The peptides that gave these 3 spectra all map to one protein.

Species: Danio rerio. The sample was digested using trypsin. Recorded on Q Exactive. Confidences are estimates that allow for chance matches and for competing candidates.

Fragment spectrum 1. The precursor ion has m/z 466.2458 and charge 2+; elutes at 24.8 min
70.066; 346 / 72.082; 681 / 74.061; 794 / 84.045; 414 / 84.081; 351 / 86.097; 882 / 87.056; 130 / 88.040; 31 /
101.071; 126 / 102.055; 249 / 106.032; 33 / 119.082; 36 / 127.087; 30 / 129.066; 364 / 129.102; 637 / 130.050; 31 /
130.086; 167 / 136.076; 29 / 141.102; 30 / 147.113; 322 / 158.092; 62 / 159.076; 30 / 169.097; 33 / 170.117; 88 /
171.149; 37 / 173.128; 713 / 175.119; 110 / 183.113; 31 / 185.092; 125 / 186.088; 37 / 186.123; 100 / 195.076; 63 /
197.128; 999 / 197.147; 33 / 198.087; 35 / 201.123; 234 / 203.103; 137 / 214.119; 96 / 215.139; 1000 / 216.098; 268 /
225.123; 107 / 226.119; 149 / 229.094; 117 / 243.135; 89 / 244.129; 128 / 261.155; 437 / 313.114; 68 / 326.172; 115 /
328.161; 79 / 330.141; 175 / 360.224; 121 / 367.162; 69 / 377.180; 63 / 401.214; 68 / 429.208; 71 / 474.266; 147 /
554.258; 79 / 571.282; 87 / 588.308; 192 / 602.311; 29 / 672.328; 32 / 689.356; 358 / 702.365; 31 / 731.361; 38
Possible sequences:
- EITNNVNK 0.99
Matched peaks: [(147.113, "y(1)"), (261.155, "y(2)"), (360.224, "y(3)"), (474.266, "y(4)"), (588.308, "y(5)"), (689.356, "y(6)"), (243.135, "b(2)"), (129.102, "y(1)-H2O"), (130.086, "y(1)-NH3"), (244.129, "y(2)-NH3"), (571.282, "y(5)-NH3"), (672.328, "y(6)-NH3"), (225.123, "b(2)-H2O"), (326.172, "b(3)-H2O"), (554.258, "b(5)-H2O"), (102.055, "a(1)"), (215.139, "a(2)"), (186.123, "int. NV-CO"), (198.087, "int. TN-H2O"), (214.119, "int. NV"), (216.098, "int. TN"), (229.094, "int. NN"), (328.161, "int. NNV"), (330.141, "int. TNN"), (429.208, "int. TNNV"), (72.082, "immonium V"), (74.061, "immonium T"), (84.045, "immonium E-H2O"), (84.081, "immonium K-NH3"), (86.097, "immonium L/I"), (87.056, "immonium N")]

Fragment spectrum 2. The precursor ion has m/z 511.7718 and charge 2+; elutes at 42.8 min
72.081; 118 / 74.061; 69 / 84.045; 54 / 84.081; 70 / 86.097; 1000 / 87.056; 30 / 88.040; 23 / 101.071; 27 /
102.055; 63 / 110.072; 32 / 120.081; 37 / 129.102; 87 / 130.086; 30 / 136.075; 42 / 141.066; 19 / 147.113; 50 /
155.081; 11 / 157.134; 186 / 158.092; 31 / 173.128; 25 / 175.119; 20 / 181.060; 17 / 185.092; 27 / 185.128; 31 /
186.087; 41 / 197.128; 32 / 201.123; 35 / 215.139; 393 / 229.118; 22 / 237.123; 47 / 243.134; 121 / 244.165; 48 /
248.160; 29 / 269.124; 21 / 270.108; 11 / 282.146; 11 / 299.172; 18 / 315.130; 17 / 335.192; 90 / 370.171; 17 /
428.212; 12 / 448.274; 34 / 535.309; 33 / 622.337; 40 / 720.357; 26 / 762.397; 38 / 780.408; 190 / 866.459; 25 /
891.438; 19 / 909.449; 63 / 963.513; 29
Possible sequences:
- LEGTSSLSTK 0.99
Matched peaks: [(147.113, "y(1)"), (248.160, "y(2)"), (335.192, "y(3)"), (448.274, "y(4)"), (535.309, "y(5)"), (622.337, "y(6)"), (780.408, "y(8)"), (909.449, "y(9)"), (243.134, "b(2)"), (129.102, "y(1)-H2O"), (130.086, "y(1)-NH3"), (762.397, "y(8)-H2O"), (891.438, "y(9)-H2O"), (282.146, "b(3)-H2O"), (215.139, "a(2)"), (173.128, "int. SL-CO"), (201.123, "int. SL"), (74.061, "immonium T"), (84.045, "immonium E-H2O"), (84.081, "immonium K-NH3"), (86.097, "immonium L/I"), (102.055, "immonium E")]

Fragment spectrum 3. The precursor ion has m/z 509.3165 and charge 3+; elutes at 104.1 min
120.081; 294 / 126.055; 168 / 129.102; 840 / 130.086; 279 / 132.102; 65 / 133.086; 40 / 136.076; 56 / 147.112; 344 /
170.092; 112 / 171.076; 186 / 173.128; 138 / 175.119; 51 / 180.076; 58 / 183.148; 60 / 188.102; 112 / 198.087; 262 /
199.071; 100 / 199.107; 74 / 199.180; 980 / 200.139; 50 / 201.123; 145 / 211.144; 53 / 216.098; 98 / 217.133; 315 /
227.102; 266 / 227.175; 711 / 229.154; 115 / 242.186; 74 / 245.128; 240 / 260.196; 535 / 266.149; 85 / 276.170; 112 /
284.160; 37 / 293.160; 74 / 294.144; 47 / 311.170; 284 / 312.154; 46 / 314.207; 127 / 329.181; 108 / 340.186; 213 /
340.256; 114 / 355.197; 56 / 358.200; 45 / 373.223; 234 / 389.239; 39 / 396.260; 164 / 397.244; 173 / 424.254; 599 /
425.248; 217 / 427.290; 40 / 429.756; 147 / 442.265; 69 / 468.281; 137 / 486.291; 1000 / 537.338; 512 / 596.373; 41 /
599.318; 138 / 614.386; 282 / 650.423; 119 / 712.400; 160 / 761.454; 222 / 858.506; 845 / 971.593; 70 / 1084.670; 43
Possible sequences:
- QSLILLPFKPELK 0.99
Matched peaks: [(147.112, "y(1)"), (260.196, "y(2)"), (389.239, "y(3)"), (486.291, "y(4)"), (614.386, "y(5)"), (761.454, "y(6)"), (858.506, "y(7)"), (429.756, "y(7)^2"), (971.593, "y(8)"), (1084.670, "y(9)"), (216.098, "b(2)"), (329.181, "b(3)"), (442.265, "b(4)"), (129.102, "y(1)-H2O"), (130.086, "y(1)-NH3"), (242.186, "y(2)-H2O"), (468.281, "y(4)-H2O"), (596.373, "y(5)-H2O"), (198.087, "b(2)-H2O"), (199.071, "b(2)-NH3"), (311.170, "b(3)-H2O"), (312.154, "b(3)-NH3"), (424.254, "b(4)-H2O"), (537.338, "b(5)-H2O"), (650.423, "b(6)-H2O"), (188.102, "a(2)"), (173.128, "int. SL-CO"), (183.148, "int. LP-CO"), (199.107, "int. PE-CO"), (199.180, "int. LI-CO"), (201.123, "int. SL"), (211.144, "int. LP"), (217.133, "int. PF-CO"), (227.102, "int. PE"), (227.175, "int. LI"), (245.128, "int. PF"), (276.170, "int. FK"), (314.207, "int. SLI"), (340.186, "int. PEL"), (340.256, "int. LIL"), (355.197, "int. KPE"), (373.223, "int. PFK"), (427.290, "int. SLIL"), (599.318, "int. PFKPE"), (712.400, "int. PFKPEL"), (120.081, "immonium F")]

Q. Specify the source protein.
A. Apolipoprotein Bb, tandem duplicate 1 isoform X1 (apobb.1, A0A8M2B7H0).